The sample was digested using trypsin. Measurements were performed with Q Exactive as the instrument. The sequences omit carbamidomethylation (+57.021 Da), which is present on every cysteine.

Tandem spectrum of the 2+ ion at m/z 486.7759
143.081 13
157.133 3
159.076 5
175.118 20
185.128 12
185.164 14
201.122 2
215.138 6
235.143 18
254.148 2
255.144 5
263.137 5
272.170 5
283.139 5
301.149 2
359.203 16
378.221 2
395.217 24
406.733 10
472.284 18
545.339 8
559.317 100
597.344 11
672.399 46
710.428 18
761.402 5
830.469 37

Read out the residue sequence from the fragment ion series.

Precursor: m/z 486.7759; charge: 2+; neutral mass: 971.537 Da.

y series, reading in from the C-terminus, initial value water plus a proton (19.018):
y1 175.118: +156.100 = R
y2 272.170: +97.052 = P
y3 359.203: +87.033 = S
y4 472.284: +113.081 = L/I
y5 559.317: +87.033 = S
y6 672.399: +113.082 = L/I
y8 830.469: +158.070 = a gap that fits A + S, or G + T (order open)
Remainder from the last y ion to MH+: 142.08 = maybe A + A

b ladder as read from the N-terminus, with a proton (1.007) as the base:
b2 143.081: +142.074 = maybe A + A
b4 301.149: +158.068 = a gap that fits A + S, or G + T (order open)

Reading, N- to C-terminus: {142.074}{158.068}LSLSPR (unresolved stretches are given as masses). L stands for leucine or isoleucine, which have the same mass.

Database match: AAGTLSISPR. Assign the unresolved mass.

AA weighs 142.074, for the gap of 142.074.
GT weighs 158.069, for the gap of 158.068.
Total: 971.540 Da calculated, 971.537 Da from the precursor.

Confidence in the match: 99%
Assignments: 143.081 -> b2 | 159.076 -> int GT | 175.118 -> y1 | 201.122 -> int LS | 215.138 -> int TL | 255.144 -> y2-NH3 | 272.170 -> y2 | 283.139 -> b4-H2O | 301.149 -> b4 | 359.203 -> y3 | 378.221 -> y7-H2O++ | 406.733 -> y8-H2O++ | 472.284 -> y4 | 559.317 -> y5 | 672.399 -> y6 | 830.469 -> y8